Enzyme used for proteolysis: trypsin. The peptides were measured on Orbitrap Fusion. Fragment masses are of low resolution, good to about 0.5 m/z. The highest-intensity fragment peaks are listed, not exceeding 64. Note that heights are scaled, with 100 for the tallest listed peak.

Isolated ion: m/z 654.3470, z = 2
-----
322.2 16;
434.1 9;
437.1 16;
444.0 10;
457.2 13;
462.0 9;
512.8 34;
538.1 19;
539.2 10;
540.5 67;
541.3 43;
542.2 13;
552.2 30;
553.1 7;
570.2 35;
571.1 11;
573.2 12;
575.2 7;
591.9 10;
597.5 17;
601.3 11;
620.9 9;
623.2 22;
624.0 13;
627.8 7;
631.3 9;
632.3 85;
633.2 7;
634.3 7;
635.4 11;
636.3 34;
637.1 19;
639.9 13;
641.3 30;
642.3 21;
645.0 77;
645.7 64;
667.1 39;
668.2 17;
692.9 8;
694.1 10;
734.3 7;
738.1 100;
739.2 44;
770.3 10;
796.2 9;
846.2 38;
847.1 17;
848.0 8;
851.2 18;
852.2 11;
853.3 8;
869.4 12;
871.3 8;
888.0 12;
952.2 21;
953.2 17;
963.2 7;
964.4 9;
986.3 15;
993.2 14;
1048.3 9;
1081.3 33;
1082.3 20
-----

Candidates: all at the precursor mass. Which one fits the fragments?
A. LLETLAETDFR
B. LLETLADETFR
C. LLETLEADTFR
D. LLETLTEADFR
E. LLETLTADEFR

LLETLAETDFR (A).

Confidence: high
Ions assigned: 437.1 (y3), 457.2 (b4), 538.1 (y4), 552.2 (b5-H2O), 553.1 (b5-H2O M+1), 570.2 (b5), 571.1 (b5 M+1), 623.2 (b6-H2O), 641.3 (b6), 645.0 (p-H2O^2+), 667.1 (y5), 668.2 (y5 M+1), 738.1 (y6), 739.2 (y6 M+1), 770.3 (b7), 851.2 (y7), 852.2 (y7 M+1), 871.3 (b8), 952.2 (y8), 986.3 (b9), 1081.3 (y9), 1082.3 (y9 M+1)